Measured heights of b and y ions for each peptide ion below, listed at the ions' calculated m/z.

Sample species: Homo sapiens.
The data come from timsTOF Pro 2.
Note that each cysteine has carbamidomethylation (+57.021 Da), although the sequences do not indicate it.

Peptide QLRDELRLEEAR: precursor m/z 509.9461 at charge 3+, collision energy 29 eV
242.150|10 b2
246.156|28 y2
375.199|25 y3
387.217|25 y6^2
398.251|14 b3
443.759|100 y7^2
456.257|8 b7^2
504.241|23 y4
508.280|30 y8^2
512.799|9 b8^2
513.278|25 b4
565.794|18 y9^2
577.320|31 b9^2
617.325|18 y5
641.841|16 b10^2
642.321|32 b5
677.360|13 b11^2
773.426|8 y6

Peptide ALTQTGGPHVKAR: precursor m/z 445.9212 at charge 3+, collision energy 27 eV
246.156|29 y2
305.693|68 y5^2
354.219|79 y6^2
374.251|100 y3
382.730|27 y7^2
411.241|70 y8^2
461.764|50 y9^2
473.319|80 y4
515.282|35 b5
525.794|36 y10^2
545.804|8 b11^2
576.318|41 y11^2
581.322|46 b12^2
610.378|36 y5
707.431|41 y6
764.453|26 y7
821.474|24 y8
922.522|16 y9
1050.580|34 y10

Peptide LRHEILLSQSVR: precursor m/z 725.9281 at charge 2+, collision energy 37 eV
270.192|100 b2
274.187|38 y2
536.294|48 b4
762.462|42 b6
915.562|73 y8
962.578|19 b8
1044.605|75 y9
1181.664|19 y10
1276.737|19 b11

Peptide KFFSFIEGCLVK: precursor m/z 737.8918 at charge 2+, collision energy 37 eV
276.171|13 b2
359.265|53 y3
423.239|24 b3
510.271|27 b4
519.296|37 y4
576.317|49 y5
657.340|51 b5
705.360|100 y6
770.424|29 b6
818.444|26 y7
899.466|44 b7
956.488|23 b8
965.512|65 y8
1052.544|84 y9
1116.518|24 b9
1199.613|72 y10
1229.602|87 b10
1328.671|23 b11
1346.681|12 y11

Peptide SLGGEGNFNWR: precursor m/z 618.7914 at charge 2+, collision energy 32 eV
622.310|48 y4
793.374|66 y6
922.417|67 y7
979.438|46 y8
1036.459|100 y9

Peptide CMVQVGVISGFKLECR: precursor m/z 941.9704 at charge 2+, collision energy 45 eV
292.078|65 b2
335.150|36 y2
391.147|81 b3
464.192|56 y3
519.205|56 b4
577.276|85 y4
618.274|100 b5
675.295|55 b6
774.364|73 b7
909.461|15 y7
996.493|13 y8
1109.577|17 y9
1208.646|60 y10
1265.667|26 y11
1364.735|13 y12
1419.749|14 b13
1492.794|27 y13

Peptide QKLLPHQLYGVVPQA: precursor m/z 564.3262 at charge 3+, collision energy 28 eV
315.166|57 y3
370.245|73 b3
479.795|35 b8^2
483.329|28 b4
561.327|27 b9^2
589.838|70 b10^2
639.372|100 b11^2
688.906|60 b12^2

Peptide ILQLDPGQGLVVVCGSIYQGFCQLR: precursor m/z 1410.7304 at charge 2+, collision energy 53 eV
416.262|51 y3
468.318|23 b4
583.345|60 b5
780.382|56 y6
1071.504|81 y8
1134.652|51 b11
1271.620|51 y10
1488.672|100 y12

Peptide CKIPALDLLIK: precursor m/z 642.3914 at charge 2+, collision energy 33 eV
289.133|76 b2
373.281|16 y3
402.217|97 b3
486.365|46 y4
714.476|100 y6
882.566|66 y8
995.650|84 y9

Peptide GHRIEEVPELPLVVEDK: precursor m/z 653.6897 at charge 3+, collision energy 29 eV
262.140|55 y2
297.161|42 b5^2
361.683|38 b6^2
391.182|49 y3
400.232|71 y7^2
411.217|73 b7^2
456.774|18 y8^2
459.743|34 b8^2
490.251|30 y4
524.265|35 b9^2
569.821|41 y10^2
580.807|34 b10^2
589.319|34 y5
593.315|37 b5
685.875|19 b12^2
702.403|100 y6
722.358|63 b6
799.456|70 y7
821.426|44 b7
912.540|8 y8
1041.583|59 y9
1047.522|35 b9
1138.635|67 y10
1160.606|45 b10

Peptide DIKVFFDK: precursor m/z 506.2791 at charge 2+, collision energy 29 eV
229.118|20 b2
262.140|41 y2
357.213|8 b3
409.208|81 y3
456.282|20 b4
556.277|75 y4
603.350|47 b5
655.345|100 y5
750.419|9 b6
783.440|86 y6